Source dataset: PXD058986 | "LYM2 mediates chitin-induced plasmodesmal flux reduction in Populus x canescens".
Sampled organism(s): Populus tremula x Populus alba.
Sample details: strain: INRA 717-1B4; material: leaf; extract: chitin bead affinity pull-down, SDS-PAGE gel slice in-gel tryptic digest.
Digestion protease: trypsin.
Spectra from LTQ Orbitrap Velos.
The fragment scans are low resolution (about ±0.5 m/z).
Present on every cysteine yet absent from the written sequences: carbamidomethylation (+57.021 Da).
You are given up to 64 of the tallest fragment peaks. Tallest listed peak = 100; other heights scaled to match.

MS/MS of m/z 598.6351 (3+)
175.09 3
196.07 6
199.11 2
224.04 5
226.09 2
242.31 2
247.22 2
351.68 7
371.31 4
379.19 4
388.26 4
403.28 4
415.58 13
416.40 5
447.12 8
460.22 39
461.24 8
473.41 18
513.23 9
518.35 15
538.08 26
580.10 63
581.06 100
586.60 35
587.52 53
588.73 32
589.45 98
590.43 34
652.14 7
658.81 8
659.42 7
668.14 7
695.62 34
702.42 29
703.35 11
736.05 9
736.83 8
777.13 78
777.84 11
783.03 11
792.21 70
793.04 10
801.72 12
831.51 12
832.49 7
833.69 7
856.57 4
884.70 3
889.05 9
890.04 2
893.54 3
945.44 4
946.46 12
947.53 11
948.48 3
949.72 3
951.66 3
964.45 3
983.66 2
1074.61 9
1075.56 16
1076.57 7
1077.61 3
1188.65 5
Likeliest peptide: QLYSEVEDKIEGIDR (99%)
Mods: none
Molecular formula: C77H124N20O29
Calculated mass: 1792.8843 Da
Mass error: -0.5 ppm
Intensity explained: 55%
Backbone bonds with an ion: 12 of 14
Measured neutral mass: 1792.883 Da
Peak annotations:
175.09 → y1
242.31 → b2
388.26 → b3-NH3
403.28 → y3
415.58 → y7++
460.22 → y4
461.24 → y4 13C
473.41 → y8++
518.35 → y13+++
538.08 → y9++ or b9-H2O++
587.52 → y10++
589.45 → y5
590.43 → y5 13C
652.14 → y11++
668.14 → b11++
695.62 → y12++
702.42 → y6
703.35 → y6 13C
777.13 → y13++
801.72 → b14-H2O++
831.51 → b7-H2O
832.49 → b7-H2O 13C
945.44 → y8
946.46 → b8-H2O
964.45 → b8
1074.61 → y9
1075.56 → b9-NH3
1076.57 → b9-NH3 13C
1188.65 → b10-NH3